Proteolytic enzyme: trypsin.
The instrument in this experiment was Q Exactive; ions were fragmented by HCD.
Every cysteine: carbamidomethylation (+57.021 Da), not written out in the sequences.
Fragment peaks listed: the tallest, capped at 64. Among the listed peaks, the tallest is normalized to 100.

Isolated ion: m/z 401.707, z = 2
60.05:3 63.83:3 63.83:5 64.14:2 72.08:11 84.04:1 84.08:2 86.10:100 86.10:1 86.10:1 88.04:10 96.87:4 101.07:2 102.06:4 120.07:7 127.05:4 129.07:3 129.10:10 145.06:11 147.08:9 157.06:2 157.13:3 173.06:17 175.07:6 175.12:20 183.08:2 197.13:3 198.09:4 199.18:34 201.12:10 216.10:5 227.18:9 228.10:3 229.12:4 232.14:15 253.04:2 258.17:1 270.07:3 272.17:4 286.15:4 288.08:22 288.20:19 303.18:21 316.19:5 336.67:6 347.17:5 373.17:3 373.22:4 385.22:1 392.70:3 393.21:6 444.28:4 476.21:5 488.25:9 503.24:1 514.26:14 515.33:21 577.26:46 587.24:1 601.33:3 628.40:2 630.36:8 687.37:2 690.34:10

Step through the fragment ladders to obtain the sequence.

The precursor is at m/z 401.707, its charge is 2+, and its neutral mass is 801.399 Da.

The y series goes from the C-terminus, and its starting value is water plus a proton (19.018):
y1 175.12: +156.10 = R
y2 303.18: +128.06 = Q
y4 515.33: +212.15 = maybe L/I + V; order not shown
y5 630.36: +115.03 = D
y6 687.37: +57.01 = G
Delta (MH+ - last y): 115.04 = D

b ions, from the N-terminus, starting at a proton (1.007):
b2 173.06: +172.05 = maybe D + G; order not shown
b3 288.08: +115.02 = D

From these steps alone: DGD<gap 212.15>QR.

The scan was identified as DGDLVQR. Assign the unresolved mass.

The gap of 212.15 is LV, calculated 212.152.
Peptide mass: 801.398 Da (calculated).

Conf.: 95%
Peak annotations: 72.08 immonium V | 84.04 immonium Q-NH3 | 86.10 immonium L/I | 88.04 a1 | 101.07 immonium Q | 145.06 a2 | 173.06 b2 | 175.12 y1 | 201.12 internal DL-CO | 229.12 internal DL | 258.17 y4++ | 270.07 b3-H2O | 286.15 y2-NH3 | 288.08 b3 | 303.18 y2 | 385.22 y3-NH3 | 392.70 prec-H2O++ | 515.33 y4 | 630.36 y5 | 687.37 y6